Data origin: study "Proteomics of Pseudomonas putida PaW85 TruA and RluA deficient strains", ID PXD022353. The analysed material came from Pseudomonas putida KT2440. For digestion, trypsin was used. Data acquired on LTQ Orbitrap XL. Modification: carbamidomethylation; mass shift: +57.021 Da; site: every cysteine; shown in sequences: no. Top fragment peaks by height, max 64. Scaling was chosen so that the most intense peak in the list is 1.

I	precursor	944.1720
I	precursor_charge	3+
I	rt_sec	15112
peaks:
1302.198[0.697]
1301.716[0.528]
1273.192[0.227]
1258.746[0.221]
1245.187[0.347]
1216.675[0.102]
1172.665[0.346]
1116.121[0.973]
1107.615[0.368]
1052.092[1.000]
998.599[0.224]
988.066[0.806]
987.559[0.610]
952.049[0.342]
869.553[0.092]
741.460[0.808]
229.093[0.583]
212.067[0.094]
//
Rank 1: NNGGGSLQEATELTSLFIEKGPTVLVR (confidence 0.90)
Modifications: none | Monoisotopic mass: 2829.4872 Da | Mass error: +2.4 ppm | Bonds covered: 11 of 26 | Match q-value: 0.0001 | Source protein: Tail-specific protease prc (prc, Q88M55) | Protein's organism: Pseudomonas putida | Neutral mass: 2829.494 Da | Order taken from the database: G4-S6, T11-L16, F17-I18, G21-R27
Fragment ions: 1052.092 y19++, 1116.121 y20++, 741.460 y7, 988.066 y18++ isotope, 987.559 y18++, 229.093 b2, 1301.716 y25++, 1107.615 y20-NH3++, 1172.665 y21++, 952.049 y17++, 1273.192 y24++, 998.599 y9, 1258.746 y11, 212.067 b2-NH3, 869.553 y8